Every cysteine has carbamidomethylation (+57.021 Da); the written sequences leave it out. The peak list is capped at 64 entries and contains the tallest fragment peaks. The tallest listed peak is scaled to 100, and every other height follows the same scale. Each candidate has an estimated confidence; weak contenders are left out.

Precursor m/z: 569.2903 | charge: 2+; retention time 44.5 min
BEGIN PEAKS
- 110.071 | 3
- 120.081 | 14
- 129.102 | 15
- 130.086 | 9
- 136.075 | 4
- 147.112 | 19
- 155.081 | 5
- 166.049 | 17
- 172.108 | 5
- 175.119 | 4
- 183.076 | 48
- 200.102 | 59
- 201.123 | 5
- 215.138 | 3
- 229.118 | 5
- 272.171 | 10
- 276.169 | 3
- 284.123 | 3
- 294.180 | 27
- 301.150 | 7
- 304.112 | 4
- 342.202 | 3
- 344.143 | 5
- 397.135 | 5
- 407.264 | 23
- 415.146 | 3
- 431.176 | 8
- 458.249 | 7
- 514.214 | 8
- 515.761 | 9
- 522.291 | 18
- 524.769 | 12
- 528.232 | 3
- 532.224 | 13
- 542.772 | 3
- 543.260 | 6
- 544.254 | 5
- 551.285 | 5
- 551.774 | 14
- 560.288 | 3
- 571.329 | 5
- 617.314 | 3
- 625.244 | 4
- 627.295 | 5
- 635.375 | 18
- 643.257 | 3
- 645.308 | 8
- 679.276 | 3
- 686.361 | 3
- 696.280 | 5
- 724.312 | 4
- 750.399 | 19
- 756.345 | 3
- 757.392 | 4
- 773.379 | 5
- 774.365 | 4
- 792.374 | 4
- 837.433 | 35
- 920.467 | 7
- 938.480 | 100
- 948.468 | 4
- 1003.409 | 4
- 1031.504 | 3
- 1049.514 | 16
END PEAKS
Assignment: AQTSDLDLFK (confidence 0.99)
Formula: C50H80N12O18
Precursor mass error: -4.7 ppm
Backbone bonds with an ion: 8 of 9
Protein's organism: Homo sapiens
Neutral mass: 1136.566 Da
Stretches of unproven order: A1-Q2
Assignments:
m/z 120.08: immonium F
m/z 129.10: y1-H2O
m/z 130.09: y1-NH3
m/z 147.11: y1
m/z 172.11: a2
m/z 183.08: b2-NH3
m/z 200.10: b2
m/z 201.12: internal DL-CO
m/z 229.12: internal DL
m/z 276.17: y2-H2O
m/z 284.12: b3-NH3
m/z 294.18: y2
m/z 301.15: b3
m/z 304.11: internal TSD
m/z 342.20: internal LDL
m/z 344.14: internal DLD
m/z 407.26: y3
m/z 431.18: internal SDLD
m/z 522.29: y4
m/z 524.77: y9-H2O++
m/z 560.29: prec-H2O++
m/z 635.38: y5
m/z 750.40: y6
m/z 837.43: y7
m/z 920.47: y8-H2O
m/z 938.48: y8
m/z 1049.51: y9-NH3

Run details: The sample was taken from Homo sapiens. Fragmentation technique: HCD.